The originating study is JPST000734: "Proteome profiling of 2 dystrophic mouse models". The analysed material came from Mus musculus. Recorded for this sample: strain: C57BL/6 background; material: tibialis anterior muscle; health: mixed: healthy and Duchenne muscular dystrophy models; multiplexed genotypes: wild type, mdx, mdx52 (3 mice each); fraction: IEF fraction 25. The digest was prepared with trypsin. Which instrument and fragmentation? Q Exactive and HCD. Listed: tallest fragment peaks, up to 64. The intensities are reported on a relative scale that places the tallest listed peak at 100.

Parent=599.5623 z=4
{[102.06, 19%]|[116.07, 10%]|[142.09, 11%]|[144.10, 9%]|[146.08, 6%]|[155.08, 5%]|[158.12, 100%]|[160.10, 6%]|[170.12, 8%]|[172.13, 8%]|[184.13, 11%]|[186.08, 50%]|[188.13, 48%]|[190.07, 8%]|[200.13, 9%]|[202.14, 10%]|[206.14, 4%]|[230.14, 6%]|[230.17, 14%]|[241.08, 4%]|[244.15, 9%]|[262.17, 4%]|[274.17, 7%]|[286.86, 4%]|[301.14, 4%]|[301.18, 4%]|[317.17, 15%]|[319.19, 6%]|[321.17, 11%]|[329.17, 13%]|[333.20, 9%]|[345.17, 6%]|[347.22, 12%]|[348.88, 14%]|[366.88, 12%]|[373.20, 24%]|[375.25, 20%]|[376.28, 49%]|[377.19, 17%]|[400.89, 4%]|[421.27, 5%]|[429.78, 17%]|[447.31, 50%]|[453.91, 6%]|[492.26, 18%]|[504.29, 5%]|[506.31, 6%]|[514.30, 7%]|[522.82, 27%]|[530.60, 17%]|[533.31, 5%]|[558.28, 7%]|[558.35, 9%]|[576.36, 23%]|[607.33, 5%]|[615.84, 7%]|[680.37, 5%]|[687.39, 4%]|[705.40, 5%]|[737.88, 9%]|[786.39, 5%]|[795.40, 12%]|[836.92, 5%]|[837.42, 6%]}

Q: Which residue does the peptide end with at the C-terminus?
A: K, that is, lysine.

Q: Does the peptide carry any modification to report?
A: Yes: a TMT 6/10/11-plex tag on the N-terminus, a TMT 6/10/11-plex tag on K2 and a TMT 6/10/11-plex tag on K15.

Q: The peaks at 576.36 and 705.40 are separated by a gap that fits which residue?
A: The gap is 129.04, which matches glutamate (E), residue mass 129.04.

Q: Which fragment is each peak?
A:
  447.31 y2
  376.28 y1
  522.82 b5 2+
  576.36 y3
  102.06 immonium E
  492.26 b9 3+
  429.78 b3 2+
  530.60 b10 3+
  230.17 whole tag
  348.88 b5 3+
  795.40 b10 2+
  737.88 b9 2+
  558.35 y3-H2O
  514.30 b5-NH3 2+
  615.84 b7 2+
  837.42 b11-H2O 2+ isotope
  453.91 b8 3+
  705.40 y4
  786.39 b10-H2O 2+
  836.92 b11-H2O 2+
  607.33 b7-NH3 2+
  680.37 b8 2+
  421.27 b3-NH3 2+
  286.86 b3 3+
  687.39 y4-H2O

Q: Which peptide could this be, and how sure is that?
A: (tmt)-RK(tmt)DADGEEDDTEEAK(tmt)
How sure: 99%

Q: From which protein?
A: RNA helicase aquarius (Aqr, Q8CFQ3), residues 761 to 775.